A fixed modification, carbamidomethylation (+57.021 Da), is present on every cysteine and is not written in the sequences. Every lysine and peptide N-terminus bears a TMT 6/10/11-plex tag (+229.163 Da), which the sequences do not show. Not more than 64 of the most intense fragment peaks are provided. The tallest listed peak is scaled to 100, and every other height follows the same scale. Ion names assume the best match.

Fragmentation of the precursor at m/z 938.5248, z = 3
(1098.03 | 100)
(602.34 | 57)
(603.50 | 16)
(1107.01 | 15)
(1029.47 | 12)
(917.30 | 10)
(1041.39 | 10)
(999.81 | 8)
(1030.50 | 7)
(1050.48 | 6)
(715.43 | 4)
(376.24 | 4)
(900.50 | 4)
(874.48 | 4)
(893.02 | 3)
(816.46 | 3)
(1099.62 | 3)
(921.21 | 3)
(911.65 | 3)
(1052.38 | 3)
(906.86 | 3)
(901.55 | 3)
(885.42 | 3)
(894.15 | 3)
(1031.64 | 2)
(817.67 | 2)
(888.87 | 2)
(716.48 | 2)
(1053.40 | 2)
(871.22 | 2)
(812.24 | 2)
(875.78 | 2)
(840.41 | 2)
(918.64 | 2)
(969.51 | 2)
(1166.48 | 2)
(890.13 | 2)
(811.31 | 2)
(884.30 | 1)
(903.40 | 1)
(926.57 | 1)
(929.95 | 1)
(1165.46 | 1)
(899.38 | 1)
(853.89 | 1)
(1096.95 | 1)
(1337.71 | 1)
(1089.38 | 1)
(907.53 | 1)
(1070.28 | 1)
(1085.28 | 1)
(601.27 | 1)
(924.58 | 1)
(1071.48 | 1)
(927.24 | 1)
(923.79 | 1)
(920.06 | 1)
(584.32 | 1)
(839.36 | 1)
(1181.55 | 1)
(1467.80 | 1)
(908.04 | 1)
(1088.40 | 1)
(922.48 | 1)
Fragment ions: y1 +K at 376.24, y3 +PE at 602.34, y4 +I at 715.43, y5 +T at 816.46, y14++ at 893.02, b6 at 900.50, b7 +E at 1029.47, b11 at 1467.80, b17++ at 1050.48, b18++ +I at 1107.01, b18-H2O++ at 1098.03, b17-H2O++ or b17-NH3++ at 1041.39, y3 isotope at 603.50, y4 isotope at 716.48, b6 isotope at 901.55, b7 isotope at 1030.50
Hits:
* ITLTEIEPPLMTATQETIPEK, highly likely, 90%
Mods: only the fixed ones
Formula: C120[13C]8H215N25[15N]2O40S
Calculated monoisotopic mass: 2812.5549 Da
Precursor mass error: -0.8 ppm
Source protein: Reticulon-1 (Rtn1, Q8K0T0)
Location: 283-303
Organism: Mus musculus
Order taken from the database: I1-I6, P8-M11, T12-E16, P19-E20

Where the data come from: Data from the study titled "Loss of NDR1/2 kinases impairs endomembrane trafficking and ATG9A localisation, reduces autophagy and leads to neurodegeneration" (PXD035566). The sample was obtained from Mus musculus. Sample conditions: strain: C57BL/6J background; material: hippocampus; time: postnatal day 20; extract: total proteome (phospho-enrichment flow-through), high-pH reversed-phase fraction; tmt mix: 5 control and 5 Ndr1/2 double knockout hippocampi; fraction: high-pH fraction 4. Digestion of the proteins employed trypsin. The mass spectrometer used was Orbitrap Eclipse, with CID as the fragmentation method. Fragments were measured at unit resolution, so match them within 0.5 m/z.